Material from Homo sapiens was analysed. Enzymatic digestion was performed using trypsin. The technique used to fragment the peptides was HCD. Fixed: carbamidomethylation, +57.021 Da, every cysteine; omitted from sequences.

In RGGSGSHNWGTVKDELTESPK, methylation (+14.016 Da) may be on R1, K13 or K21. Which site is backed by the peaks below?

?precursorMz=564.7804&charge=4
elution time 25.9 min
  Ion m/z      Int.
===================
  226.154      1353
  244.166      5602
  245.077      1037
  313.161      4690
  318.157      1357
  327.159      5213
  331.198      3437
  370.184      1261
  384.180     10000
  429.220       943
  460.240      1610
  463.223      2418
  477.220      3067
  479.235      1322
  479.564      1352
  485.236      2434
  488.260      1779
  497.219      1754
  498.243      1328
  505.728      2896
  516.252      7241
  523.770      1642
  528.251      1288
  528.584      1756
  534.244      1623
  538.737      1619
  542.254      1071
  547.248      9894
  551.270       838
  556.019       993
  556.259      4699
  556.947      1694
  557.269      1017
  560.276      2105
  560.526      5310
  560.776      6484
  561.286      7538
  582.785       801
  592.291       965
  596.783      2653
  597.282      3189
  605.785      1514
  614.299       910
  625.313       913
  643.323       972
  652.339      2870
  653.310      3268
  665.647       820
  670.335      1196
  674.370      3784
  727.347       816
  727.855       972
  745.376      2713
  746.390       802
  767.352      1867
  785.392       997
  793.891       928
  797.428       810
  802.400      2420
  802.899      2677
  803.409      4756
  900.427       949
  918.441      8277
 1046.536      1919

Judged by b7^2 at 327.159, b8^2 at 384.180 and b6 at 516.252, the fit is to R1 and not to K13. There is a fit between b8^2 at 384.180, y5 at 561.286 and y8 at 918.441 and R1, and none between b8^2 at 384.180, y5 at 561.286 and y8 at 918.441 and K21. The modification is assigned to R1: R(me)GGSGSHNWGTVKDELTESPK.

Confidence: confident, 99%
Fragment annotation: {"226.15": "y2-18", "244.17": "y2", "245.08": "int. DE", "318.16": "b7-18^2", "327.16": "b7^2", "331.20": "y3", "384.18": "b8^2", "429.22": "b5", "460.24": "y4", "477.22": "b9^2", "485.24": "b14^3", "488.26": "a6", "497.22": "b10-17^2", "498.24": "b6-18", "505.73": "b10^2", "516.25": "b6", "523.77": "y9^2", "528.25": "b15^3", "528.58": "b15^3 isotope", "547.25": "b11-18^2", "556.26": "b11^2", "560.28": "precursor-18^4", "560.53": "precursor-17^4", "560.78": "precursor-17^4 isotope", "561.29": "y5", "596.78": "b12-18^2", "597.28": "b12-17^2", "605.79": "b12^2", "625.31": "a7", "652.34": "y12^2", "653.31": "b7", "674.37": "y6", "727.35": "b14^2", "727.86": "b14^2 isotope", "745.38": "y13^2", "767.35": "b8", "793.89": "y14-17^2", "802.40": "y14^2", "802.90": "y14^2 isotope", "803.41": "y7", "900.43": "y8-18", "918.44": "y8", "1046.54": "y9"}